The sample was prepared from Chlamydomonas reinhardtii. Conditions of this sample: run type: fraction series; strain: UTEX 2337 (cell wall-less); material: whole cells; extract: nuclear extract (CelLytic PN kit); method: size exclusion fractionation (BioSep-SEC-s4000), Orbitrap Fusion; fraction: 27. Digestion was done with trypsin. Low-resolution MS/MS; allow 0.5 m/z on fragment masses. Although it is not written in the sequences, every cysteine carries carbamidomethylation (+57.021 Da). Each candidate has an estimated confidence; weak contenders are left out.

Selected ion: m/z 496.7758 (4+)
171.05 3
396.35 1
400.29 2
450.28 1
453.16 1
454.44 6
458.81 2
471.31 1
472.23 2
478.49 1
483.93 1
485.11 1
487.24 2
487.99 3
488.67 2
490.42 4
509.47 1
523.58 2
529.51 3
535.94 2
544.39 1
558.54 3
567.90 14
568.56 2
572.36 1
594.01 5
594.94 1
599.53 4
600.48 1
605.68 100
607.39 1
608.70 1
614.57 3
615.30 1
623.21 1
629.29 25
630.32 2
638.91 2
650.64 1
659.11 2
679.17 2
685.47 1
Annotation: y9(2+) = 558.54; y12(2+) = 679.17; y15(3+) = 567.90; y16(3+) = 605.68; y17(3+) = 629.29; b2 = 171.05
Putative peptide: VAIDQTGIATTDRLKPER
Confidence in the match: good
Next best: none close
PTMs: none | Molecular formula: C84H146N26O29 | Mass error: -0.4 ppm | Matched intensity: 67% | Bonds covered: 5 of 17 | From protein: Peptidase M11 gametolysin domain-containing protein (CHLRE_03g144564v5, A8J363) | Precursor neutral mass: 1983.074 Da | Residues whose order the peaks leave open: D4-T6, G7-A9, T10-R18